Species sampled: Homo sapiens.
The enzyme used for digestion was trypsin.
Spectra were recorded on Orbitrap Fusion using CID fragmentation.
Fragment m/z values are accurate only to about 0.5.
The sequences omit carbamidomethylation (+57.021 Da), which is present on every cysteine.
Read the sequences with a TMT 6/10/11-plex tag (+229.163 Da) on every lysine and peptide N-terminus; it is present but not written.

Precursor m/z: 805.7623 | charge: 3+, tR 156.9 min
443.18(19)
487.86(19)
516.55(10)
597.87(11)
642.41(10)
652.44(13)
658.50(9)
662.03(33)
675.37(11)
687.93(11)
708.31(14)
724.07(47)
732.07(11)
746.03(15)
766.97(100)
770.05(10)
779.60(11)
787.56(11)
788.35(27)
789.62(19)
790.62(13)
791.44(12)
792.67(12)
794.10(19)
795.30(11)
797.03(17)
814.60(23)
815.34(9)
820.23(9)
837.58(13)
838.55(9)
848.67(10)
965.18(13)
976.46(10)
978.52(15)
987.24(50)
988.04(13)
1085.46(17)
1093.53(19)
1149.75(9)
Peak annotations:
y4: 443.18
y7: 788.35
y10: 1093.53
y17^2: 976.46
b6^2: 487.86
b8^2: 597.87
b9^2: 662.03
b11^2: 746.03
b12^2: 814.60
b15^2: 987.24
b17^3: 724.07
b18^2: 1149.75
b18^3: 766.97
b5 or y15-H2O^2: 837.58
Peptide matches: {"YAFLLHGYQPAHPTFPVEV": "99%"}
Modified residues: only the fixed ones
Elemental formula: C115[13C]4H168N25[15N]O28
Precursor error: +1.0 ppm
Intensity explained: 55%
Observed mass: 2414.265 Da
Residues the ladder does not order: Y1-A2, F3-H6, G7-Y8, P10-A11, P13-F15, P16-V17